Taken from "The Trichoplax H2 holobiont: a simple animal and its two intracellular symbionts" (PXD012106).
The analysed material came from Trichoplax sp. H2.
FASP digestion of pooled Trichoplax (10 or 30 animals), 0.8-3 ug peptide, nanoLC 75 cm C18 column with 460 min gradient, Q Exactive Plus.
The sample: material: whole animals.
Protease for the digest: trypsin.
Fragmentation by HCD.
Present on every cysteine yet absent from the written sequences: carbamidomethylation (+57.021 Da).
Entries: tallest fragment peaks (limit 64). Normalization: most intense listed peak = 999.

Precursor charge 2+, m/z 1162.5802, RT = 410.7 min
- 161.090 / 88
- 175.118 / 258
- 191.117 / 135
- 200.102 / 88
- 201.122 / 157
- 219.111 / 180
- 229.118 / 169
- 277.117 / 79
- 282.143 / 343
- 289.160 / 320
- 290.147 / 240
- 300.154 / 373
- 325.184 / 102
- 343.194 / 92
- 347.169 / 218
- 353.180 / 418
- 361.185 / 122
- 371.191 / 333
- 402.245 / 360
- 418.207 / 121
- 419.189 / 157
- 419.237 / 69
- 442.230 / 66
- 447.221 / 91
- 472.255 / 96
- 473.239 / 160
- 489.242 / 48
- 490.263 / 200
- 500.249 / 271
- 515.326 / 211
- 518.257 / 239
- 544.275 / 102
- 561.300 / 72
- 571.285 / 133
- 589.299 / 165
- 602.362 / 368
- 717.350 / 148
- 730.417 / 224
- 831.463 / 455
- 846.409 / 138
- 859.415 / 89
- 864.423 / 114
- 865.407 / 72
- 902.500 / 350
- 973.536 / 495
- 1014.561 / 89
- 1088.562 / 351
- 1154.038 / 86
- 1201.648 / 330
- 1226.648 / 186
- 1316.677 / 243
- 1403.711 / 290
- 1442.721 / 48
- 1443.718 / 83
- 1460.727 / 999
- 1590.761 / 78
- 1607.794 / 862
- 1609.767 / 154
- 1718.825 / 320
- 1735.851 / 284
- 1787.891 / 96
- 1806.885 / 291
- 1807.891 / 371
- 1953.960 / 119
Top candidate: EVAAFAQFGSDLDAATQSLLNR (0.99)
Formula: C101H158N28O35; Calculated mass: 2323.1444 Da; Precursor error: +0.6 ppm; Intensity explained: 88%; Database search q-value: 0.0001; Residues the ladder does not order: E1-V2
Fragment ions: 175.118 (y1), 191.117 (internal-AF-CO), 200.102 (internal-AQ), 201.122 (a2), 219.111 (internal-AF), 229.118 (b2), 282.143 (b3-H2O), 289.160 (y2), 290.147 (internal-AAF), 300.154 (b3), 343.194 (a4), 347.169 (internal-FAQ), 353.180 (b4-H2O), 361.185 (internal-AAFA), 371.191 (b4), 402.245 (y3), 418.207 (internal-AFAQ), 490.263 (a5), 500.249 (b5-H2O), 515.326 (y4), 518.257 (b5), 561.300 (a6), 571.285 (b6-H2O), 589.299 (b6), 602.362 (y5), 717.350 (b7), 730.417 (y6), 831.463 (y7), 846.409 (b8-H2O), 859.415 (y16-H2O^2), 864.423 (b8), 902.500 (y8), 973.536 (y9), 1088.562 (y10), 1201.648 (y11), 1316.677 (y12), 1403.711 (y13), 1442.721 (y14-H2O), 1443.718 (y14-H2O isotope), 1460.727 (y14), 1590.761 (y15-NH3), 1607.794 (y15), 1718.825 (y16-NH3), 1735.851 (y16), 1806.885 (y17), 1807.891 (y17 isotope), 1953.960 (y18)